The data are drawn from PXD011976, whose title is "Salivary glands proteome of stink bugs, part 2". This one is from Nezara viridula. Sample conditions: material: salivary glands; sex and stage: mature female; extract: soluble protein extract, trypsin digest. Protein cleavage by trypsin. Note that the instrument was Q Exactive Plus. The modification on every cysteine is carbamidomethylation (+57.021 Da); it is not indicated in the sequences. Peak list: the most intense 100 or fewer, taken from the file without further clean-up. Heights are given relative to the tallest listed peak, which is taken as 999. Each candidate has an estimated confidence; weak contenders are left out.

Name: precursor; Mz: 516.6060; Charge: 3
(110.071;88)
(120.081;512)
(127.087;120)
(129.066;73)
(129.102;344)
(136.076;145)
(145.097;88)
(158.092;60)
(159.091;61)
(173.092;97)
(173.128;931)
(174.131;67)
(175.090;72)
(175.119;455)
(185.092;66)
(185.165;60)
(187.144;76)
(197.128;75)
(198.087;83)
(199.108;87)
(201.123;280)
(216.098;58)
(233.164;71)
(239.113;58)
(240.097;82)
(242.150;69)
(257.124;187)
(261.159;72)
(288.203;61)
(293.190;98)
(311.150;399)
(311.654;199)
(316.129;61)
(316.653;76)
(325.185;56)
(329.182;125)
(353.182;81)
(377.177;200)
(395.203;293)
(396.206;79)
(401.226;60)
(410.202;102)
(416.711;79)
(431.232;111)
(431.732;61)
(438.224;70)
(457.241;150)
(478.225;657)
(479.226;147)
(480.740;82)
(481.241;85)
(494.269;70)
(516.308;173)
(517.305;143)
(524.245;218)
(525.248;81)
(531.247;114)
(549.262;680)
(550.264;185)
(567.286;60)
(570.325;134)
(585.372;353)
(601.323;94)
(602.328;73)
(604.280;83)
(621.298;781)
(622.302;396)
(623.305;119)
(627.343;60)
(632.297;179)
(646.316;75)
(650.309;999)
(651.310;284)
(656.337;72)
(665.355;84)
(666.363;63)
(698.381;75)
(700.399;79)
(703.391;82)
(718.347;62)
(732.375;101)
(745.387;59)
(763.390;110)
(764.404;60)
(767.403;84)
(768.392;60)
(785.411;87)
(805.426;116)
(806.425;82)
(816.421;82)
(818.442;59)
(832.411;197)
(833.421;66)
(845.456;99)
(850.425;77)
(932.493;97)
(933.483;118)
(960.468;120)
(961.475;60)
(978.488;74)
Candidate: SLQQIGASLTATSDR
Confidence in the match: 99%
Elemental formula: C63H110N20O25; Calculated mass: 1546.7951 Da; Precursor mass error: +0.7 ppm; Share of listed intensity explained: 50%; Backbone bonds with an ion: 12 of 14; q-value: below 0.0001; From protein: Cytochrome b-c1 complex subunit 2, mitochondrial (NEZAVI_LOCUS8330, A0A9P0HBH9); Protein positions: 99-113; Measured neutral mass: 1546.796 Da; Order not shown by the fragments: S1-L2, S13-D14
Annotated peaks: 175.119 is y1+ +R, 377.177 is y3+ +SD, 478.225 is y4+ +T, 549.262 is y5+ +A, 650.309 is y6+ +T, 763.390 is y7+ +L, 850.425 is y8+ +S, 978.488 is y10+ +GA, 201.123 is b2+ +SL, 329.182 is b3+ +Q, 457.241 is b4+ +Q, 570.325 is b5+ +I, 627.343 is b6+ +G, 698.381 is b7+ +A, 785.411 is b8+ +S, 158.092 is y1-NH3+, 531.247 is y5-H2O+, 632.297 is y6-H2O+, 316.653 is y6-H2O++, 745.387 is y7-H2O+, 832.411 is y8-H2O+, 416.711 is y8-H2O++, 960.468 is y10-H2O+, 480.740 is y10-H2O++, 767.403 is b8-H2O+, 768.392 is b8-NH3+, 173.128 is a2+, 129.066 is int. GA, 145.097 is int. TA-CO, 173.092 is int. TA, 198.087 is int. GAS-H2O, 216.098 is int. GAS, 242.150 is int. LQ, 257.124 is int. QQ, 174.131 is a2+ 13C, 479.226 is y4+ 13C, 481.241 is y10-H2O++ 13C, 550.264 is y5+ 13C, 651.310 is y6+ 13C, 833.421 is y8-H2O+ 13C, 961.475 is y10-H2O+ 13C